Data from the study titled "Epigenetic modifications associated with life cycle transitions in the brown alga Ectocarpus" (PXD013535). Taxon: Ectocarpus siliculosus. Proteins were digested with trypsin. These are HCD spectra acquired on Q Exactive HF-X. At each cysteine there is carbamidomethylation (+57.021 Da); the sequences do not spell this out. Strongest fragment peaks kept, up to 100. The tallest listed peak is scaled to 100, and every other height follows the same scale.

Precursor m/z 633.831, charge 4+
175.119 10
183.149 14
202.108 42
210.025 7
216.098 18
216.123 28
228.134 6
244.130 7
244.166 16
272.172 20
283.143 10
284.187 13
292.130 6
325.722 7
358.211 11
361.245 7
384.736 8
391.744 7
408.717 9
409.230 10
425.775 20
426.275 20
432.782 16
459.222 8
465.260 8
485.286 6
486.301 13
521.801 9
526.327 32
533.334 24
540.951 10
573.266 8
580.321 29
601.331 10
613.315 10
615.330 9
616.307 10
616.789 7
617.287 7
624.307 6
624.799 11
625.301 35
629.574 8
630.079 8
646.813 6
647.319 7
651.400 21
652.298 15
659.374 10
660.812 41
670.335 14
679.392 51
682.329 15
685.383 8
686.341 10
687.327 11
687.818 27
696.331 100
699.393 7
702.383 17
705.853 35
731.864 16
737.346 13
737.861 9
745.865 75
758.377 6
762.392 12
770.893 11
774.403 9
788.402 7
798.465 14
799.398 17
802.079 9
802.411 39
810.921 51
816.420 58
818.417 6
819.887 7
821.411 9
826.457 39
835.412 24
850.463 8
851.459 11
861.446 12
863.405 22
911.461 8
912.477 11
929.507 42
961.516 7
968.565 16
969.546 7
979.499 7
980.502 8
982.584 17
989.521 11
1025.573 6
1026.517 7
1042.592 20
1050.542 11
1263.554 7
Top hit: KDGTSIRFDDNAAVIINTDKNPK
Probability: 99%
Modifications: none | Calculated monoisotopic mass: 2531.2980 Da | Share of listed intensity explained: 40% | Source protein: 50S ribosomal protein L14 (rpl14, D1J742) | Protein positions: 71-93 | Organism: Ectocarpus siliculosus | Precursor neutral mass: 2531.295 Da | Order not shown by the fragments: G3-D10, P22-K23
Ions assigned:
| m/z | ion |
|---|---|
| 696.331 | b13++ |
| 745.865 | b14++ |
| 816.420 | y7+ |
| 929.507 | y8+ |
| 660.812 | b12++ |
| 802.411 | b15++ |
| 625.301 | b11++ |
| 687.818 | b13-NH3++ |
| 1042.592 | y9+ |
| 702.383 | y6+ |
| 799.398 | y7-NH3+ |
| 244.166 | y2+ |
| 652.298 | b12-NH3++ |
| 486.301 | y4+ |
| 737.346 | b14-NH3++ |
| 358.211 | y3+ |
| 687.327 | b13-H2O++ |
| 912.477 | y8-NH3+ |
| 283.143 | b3-H2O+ |
| 601.331 | y5+ |
| 521.801 | y9++ |
| 802.079 | y22+++ |
| 408.717 | y7++ |
| 465.260 | y8++ |
| 629.574 | precursor-NH3++++ |
| 459.222 | NTDK internal |
| 617.287 | b11-NH3++ isotope |
| 616.789 | b11-NH3++ |
| 699.393 | y13++ |
| 244.130 | b2+ |
| 1025.573 | y9-NH3+ |